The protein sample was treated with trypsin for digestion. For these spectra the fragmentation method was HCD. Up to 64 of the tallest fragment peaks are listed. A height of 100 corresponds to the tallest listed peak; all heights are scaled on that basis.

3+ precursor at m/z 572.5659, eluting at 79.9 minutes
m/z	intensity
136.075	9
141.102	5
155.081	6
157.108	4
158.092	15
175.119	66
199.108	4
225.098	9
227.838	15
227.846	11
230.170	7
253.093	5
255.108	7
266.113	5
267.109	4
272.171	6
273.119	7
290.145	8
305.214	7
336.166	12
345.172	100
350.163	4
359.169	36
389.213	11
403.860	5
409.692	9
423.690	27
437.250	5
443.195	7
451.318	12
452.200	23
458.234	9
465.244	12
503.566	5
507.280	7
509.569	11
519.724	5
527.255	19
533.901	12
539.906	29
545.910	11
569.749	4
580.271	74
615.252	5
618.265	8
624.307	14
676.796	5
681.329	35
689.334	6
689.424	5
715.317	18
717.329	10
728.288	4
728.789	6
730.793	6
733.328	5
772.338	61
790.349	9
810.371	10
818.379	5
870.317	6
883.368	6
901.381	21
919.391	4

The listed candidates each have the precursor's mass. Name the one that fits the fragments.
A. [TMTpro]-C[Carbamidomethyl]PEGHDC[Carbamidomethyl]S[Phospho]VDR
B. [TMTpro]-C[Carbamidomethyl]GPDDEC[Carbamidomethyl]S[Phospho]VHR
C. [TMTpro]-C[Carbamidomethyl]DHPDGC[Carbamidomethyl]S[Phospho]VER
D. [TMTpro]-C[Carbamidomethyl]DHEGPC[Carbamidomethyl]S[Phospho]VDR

D - [TMTpro]-C[Carbamidomethyl]DHEGPC[Carbamidomethyl]S[Phospho]VDR.

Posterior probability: 0.99
Identified fragments: 580.27 [b2+] | 175.12 [y1+] | 772.34 [y7-H3PO4+] | 359.17 [b3++] | 539.91 [p-H3PO4+++] | 423.69 [b4++] | 452.20 [b5++] | 901.38 [y8-H3PO4+] | 715.32 [y6-H3PO4+] | 158.09 [y1-NH3+] | 465.24 [b1+] | 389.21 [y3+] | 717.33 [b3+] | 458.23 [y4-H3PO4+] | 225.10 [internal-DH-CO] | 618.27 [y5-H3PO4+] | 290.15 [y2+] | 305.21 [tag ion] | 273.12 [y2-NH3+] | 443.20 [b5-H2O++] | 155.08 [internal-GP] | 689.33 [a3+] | 870.32 [y7+] | 519.72 [y9-H3PO4++] | 615.25 [b8-H3PO4++] | 253.09 [internal-DH] | 437.25 [a1+] | 267.11 [internal-HE] | 157.11 [y1-H2O+] | 350.16 [b3-H2O++]